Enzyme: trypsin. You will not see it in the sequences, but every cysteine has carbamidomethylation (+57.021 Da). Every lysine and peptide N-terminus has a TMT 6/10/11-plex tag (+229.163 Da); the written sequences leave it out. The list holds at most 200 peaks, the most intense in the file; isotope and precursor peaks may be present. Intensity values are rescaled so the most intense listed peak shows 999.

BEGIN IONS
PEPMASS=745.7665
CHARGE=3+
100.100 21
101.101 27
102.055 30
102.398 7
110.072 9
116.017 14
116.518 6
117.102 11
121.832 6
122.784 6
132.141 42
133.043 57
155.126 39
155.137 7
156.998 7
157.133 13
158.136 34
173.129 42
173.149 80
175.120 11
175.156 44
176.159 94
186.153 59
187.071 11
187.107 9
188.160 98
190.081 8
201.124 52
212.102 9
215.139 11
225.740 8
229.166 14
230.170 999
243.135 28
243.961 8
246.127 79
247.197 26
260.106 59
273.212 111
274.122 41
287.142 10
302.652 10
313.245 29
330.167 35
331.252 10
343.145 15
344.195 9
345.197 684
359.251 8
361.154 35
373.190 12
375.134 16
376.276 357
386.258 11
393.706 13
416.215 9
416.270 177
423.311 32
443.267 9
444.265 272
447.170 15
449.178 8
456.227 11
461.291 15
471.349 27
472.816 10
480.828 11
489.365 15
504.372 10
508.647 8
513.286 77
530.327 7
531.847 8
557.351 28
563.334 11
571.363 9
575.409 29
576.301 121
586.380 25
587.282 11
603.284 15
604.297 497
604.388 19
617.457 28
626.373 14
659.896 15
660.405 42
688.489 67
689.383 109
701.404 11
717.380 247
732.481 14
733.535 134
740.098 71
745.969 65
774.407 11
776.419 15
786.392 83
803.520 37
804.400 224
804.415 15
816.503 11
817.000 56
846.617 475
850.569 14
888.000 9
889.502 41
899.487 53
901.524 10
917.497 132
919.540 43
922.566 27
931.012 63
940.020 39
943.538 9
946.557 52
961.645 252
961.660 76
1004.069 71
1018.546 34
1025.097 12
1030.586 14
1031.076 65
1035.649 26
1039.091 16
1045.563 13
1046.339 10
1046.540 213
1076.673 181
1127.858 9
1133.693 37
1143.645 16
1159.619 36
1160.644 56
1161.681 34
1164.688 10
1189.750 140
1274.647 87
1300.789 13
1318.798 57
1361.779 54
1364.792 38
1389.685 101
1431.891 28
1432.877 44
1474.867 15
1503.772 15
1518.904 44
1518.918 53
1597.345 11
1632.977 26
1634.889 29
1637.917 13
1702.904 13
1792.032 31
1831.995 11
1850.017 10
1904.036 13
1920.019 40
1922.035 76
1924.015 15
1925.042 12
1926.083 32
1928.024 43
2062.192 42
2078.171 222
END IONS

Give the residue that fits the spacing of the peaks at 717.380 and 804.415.
The separation is 87.035, consistent with serine (S) at residue mass 87.032.

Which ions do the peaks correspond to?
- 376.276: y1
- 733.535: y2
- 846.617: y3
- 961.645: y4
- 1076.673: y5
- 1189.750: y6
- 1318.798: y7
- 659.896: y7^2
- 1431.891: y8
- 1518.918: y9
- 816.503: y10^2
- 1792.032: y11
- 345.197: b1
- 444.265: b2
- 604.297: b3
- 717.380: b4
- 804.415: b5
- 917.497: b6
- 1046.540: b7
- 1159.619: b8
- 1274.647: b9
- 1389.685: b10
- 359.251: y1-NH3
- 472.816: y4-NH3^2
- 530.327: y5-NH3^2
- 586.380: y6-H2O^2
- 1300.789: y7-H2O
- 888.000: y11-NH3^2
- 899.487: b6-H2O
- 416.270: a2
- 576.301: a3
- 689.383: a4
- 776.419: a5
- 889.502: a6
- 1018.546: a7
- 740.098: parent-NH3^3
- 173.129: int. IS-CO
- 201.124: int. IS
- 215.139: int. LE-CO
- 243.135: int. LE
- 246.127: int. CI-CO
- 260.106: int. VC
- 274.122: int. CI
- 330.167: int. SLE
- 343.145: int. CIS-H2O
- 361.154: int. CIS
- 373.190: int. VCI
- 471.349: int. LK
- 701.404: int. DDLK
- 102.055: imm(E)
- 133.043: imm(C(cam))
- 230.170: whole tag

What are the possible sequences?
DVCISLEIDDLKK
Match confidence: high, 99%

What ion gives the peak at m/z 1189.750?
At m/z 1189.750: y6, corresponding to the last 6 residues (IDDLKK), charge 1+.

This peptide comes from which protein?
Eukaryotic translation initiation factor 3 subunit J (EIF3J, O75822), residues 186 to 198.

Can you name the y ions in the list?
y1, y2, y3, y4, y5, y6, y7, y8, y9, y10 and y11.

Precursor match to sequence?
The m/z calculates to 745.7673, so the error is -1.1 ppm.